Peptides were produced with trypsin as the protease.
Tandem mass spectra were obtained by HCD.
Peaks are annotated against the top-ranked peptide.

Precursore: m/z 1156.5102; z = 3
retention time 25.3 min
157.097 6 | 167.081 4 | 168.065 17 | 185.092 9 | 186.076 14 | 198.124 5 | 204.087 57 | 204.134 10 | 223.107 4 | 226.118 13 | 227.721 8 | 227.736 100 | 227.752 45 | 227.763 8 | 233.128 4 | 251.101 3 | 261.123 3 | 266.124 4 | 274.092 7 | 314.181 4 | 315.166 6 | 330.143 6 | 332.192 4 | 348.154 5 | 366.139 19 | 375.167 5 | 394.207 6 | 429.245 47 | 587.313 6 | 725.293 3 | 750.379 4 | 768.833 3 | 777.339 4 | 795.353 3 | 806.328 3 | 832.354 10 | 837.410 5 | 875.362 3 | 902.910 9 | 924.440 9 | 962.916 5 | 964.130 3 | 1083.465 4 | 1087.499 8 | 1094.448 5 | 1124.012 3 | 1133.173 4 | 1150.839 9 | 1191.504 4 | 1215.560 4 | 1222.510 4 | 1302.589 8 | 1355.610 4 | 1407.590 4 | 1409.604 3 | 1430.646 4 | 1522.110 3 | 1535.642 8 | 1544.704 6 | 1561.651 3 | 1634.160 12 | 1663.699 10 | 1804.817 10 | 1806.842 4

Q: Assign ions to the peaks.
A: 157.097: a2, 167.081: b2-H2O, 185.092: b2, 204.134: y2, 314.181: y3-H2O, 315.166: y3-NH3, 330.143: b3-H2O, 332.192: y3, 348.154: b3, 375.167: int PYN, 429.245: y4, 587.313: y6, 750.379: y7, 832.354: b15(2+), 837.410: y8, 902.910: y16(2+), 924.440: y9, 1083.465: b19(2+), 1087.499: y10, 1094.448: b10, 1150.839: prec-NH3(3+), 1215.560: y11, 1222.510: b11, 1302.589: y12, 1407.590: b13, 1430.646: y13, 1535.642: b14, 1544.704: y14, 1663.699: b15, 1804.817: y16

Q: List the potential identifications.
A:
#1 PSYSSGYQSHQGQQQPYNQSQYSSYGTPQGK | almost certain